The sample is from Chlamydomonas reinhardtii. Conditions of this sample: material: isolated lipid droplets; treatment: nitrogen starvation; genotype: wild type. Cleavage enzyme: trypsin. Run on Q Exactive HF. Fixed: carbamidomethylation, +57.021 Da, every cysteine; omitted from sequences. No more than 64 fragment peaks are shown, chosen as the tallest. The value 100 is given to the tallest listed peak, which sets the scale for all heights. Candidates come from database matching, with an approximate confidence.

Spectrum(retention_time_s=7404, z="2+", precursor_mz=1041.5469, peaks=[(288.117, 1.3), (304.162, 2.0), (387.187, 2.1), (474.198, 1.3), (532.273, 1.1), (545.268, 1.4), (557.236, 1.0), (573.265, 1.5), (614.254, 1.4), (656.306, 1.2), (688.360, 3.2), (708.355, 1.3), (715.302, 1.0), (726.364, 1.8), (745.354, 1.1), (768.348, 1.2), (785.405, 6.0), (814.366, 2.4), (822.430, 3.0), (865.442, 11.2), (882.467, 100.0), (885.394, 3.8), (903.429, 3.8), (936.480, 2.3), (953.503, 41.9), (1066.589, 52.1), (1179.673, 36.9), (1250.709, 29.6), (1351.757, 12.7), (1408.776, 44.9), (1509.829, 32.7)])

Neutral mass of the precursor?
With 1.00728 as the proton mass, (m/z − 1.00728) × 2 = 2081.079 Da.

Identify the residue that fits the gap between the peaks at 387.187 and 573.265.
The gap is 186.078, which matches tryptophan (W), residue mass 186.079.

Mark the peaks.
y2 at 304.162, y4 at 532.273, y6 at 688.360, y8 at 882.467, y9 at 953.503, y10 at 1066.589, y11 at 1179.673, y12 at 1250.709, y13 at 1351.757, y14 at 1408.776, y15 at 1509.829, b4 at 387.187, b5 at 573.265, b9 at 903.429, y8-17 at 865.442, y9-17 at 936.480, b6-18 at 656.306, b8-18 at 814.366, a5 at 545.268, TAD internal at 288.117, TADW internal at 474.198

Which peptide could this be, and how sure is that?
VTADWTGTAILAPPGVVEER 0.99

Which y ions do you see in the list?
y2, y4, y6, y8, y9, y10, y11, y12, y13, y14 and y15.

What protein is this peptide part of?
Phospholipid/glycerol acyltransferase domain-containing protein (CHLRE_05g248150v5, A0A2K3DS05), residues 339 to 358.

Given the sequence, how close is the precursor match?
The m/z should be 1041.5469 in theory, so the error is 0.0 ppm.

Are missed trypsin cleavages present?
It has none.